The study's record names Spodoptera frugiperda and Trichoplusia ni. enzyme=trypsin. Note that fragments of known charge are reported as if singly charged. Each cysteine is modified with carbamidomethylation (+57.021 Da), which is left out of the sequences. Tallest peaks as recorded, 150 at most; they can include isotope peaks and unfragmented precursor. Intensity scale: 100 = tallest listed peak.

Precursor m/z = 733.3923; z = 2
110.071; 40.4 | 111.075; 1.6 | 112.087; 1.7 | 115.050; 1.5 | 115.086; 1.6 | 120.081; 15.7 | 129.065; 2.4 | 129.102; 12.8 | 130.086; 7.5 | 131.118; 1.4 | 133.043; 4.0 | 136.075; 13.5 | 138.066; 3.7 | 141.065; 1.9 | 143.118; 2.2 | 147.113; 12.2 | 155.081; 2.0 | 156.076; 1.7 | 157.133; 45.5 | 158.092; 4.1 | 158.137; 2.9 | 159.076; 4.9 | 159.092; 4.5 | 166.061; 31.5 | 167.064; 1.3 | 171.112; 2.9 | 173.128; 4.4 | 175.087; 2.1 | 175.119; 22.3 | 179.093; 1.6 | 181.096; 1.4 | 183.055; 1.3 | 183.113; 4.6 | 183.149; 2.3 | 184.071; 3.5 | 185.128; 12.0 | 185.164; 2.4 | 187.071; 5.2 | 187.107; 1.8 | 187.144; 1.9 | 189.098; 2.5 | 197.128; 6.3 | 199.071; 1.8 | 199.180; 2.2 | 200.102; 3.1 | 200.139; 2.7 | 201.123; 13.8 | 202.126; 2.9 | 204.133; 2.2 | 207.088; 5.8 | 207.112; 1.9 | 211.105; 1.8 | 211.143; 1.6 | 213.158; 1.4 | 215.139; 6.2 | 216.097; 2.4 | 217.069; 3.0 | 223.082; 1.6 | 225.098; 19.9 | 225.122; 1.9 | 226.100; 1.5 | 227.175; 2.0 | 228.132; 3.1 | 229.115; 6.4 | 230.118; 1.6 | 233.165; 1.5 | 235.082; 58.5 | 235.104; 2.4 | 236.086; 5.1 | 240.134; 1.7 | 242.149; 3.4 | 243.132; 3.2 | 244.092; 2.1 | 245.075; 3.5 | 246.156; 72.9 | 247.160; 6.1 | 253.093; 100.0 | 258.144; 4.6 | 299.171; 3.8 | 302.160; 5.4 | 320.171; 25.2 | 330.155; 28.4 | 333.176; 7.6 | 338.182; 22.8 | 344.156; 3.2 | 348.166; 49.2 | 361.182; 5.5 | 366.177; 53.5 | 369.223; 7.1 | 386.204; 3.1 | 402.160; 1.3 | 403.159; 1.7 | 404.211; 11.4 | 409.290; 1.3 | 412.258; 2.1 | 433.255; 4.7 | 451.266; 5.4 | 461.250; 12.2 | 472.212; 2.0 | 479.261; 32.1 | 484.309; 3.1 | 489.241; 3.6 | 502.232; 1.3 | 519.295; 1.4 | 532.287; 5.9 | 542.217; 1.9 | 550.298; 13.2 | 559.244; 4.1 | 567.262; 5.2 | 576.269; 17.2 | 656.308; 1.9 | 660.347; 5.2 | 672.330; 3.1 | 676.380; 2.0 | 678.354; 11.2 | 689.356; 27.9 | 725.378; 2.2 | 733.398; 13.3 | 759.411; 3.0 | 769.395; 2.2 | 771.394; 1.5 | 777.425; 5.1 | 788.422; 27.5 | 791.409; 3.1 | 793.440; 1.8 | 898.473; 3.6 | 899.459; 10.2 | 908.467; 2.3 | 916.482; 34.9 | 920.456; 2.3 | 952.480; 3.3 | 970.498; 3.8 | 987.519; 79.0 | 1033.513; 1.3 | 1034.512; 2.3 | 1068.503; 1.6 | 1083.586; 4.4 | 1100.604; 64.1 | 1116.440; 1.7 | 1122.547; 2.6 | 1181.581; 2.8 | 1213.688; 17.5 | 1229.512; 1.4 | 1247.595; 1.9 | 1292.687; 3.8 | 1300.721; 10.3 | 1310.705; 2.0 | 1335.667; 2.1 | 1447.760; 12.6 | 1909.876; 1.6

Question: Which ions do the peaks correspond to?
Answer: 175.119 y1 +R, 246.156 y2 +A, 361.182 y3 +D, 489.241 y4 +Q, 576.269 y5 +S, 689.356 y6 +L, 788.422 y7 +V, 916.482 y8 +Q, 987.519 y9 +A, 1100.604 y10 +L, 1213.688 y11 +I, 1300.721 y12 +S, 166.061 b1 +(+27.99)-H, 253.093 b2 +S, 366.177 b3 +I, 479.261 b4 +L, 550.298 b5 +A, 678.354 b6 +Q, 777.425 b7 +V, 158.092 y1-NH3, 344.156 y3-NH3, 472.212 y4-NH3, 559.244 y5-NH3, 672.330 y6-NH3, 771.394 y7-NH3, 386.204 y7-NH3++, 898.473 y8-H2O, 899.459 y8-NH3, 970.498 y9-NH3, 1083.586 y10-NH3, 235.082 b2-H2O, 348.166 b3-H2O, 461.250 b4-H2O, 532.287 b5-H2O, 660.347 b6-H2O, 759.411 b7-H2O, 138.066 a1, 225.098 a2, 338.182 a3, 451.266 a4, 157.133 internal-LA-CO, 159.076 internal-DA-CO, 173.128 internal-SI-CO, 183.113 internal-SI-H2O, 185.128 internal-LA, 185.164 internal-VL-CO, 187.071 internal-DA, 199.180 internal-IL-CO, 200.102 internal-AQ, 200.139 internal-QV-CO, 201.123 internal-SI, 213.158 internal-VL, 216.097 internal-SQ, 227.175 internal-IL, 228.132 internal-QV, 244.092 internal-QD, 299.171 internal-AQV, 402.160 internal-SQDA, 412.258 internal-LAQV, 110.071 imm(H), 112.087 imm(R-NH3), 111.075 imm(H) 13C, 158.137 internal-LA-CO 13C, 167.064 b1 13C, 202.126 internal-SI 13C, 226.100 a2 13C, 236.086 b2-H2O 13C, 247.160 y2 13C

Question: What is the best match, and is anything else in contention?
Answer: (+27.99)-HSILAQVLSQDAR
Match probability: 0.90
Next best: nothing close

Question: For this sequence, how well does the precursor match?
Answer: +1.1 ppm, based on a calculated m/z of 733.3915.

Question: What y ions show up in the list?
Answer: y1, y2, y3, y4, y5, y6, y7, y8, y9, y10, y11 and y12.

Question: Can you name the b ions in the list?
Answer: b1, b2, b3, b4, b5, b6 and b7.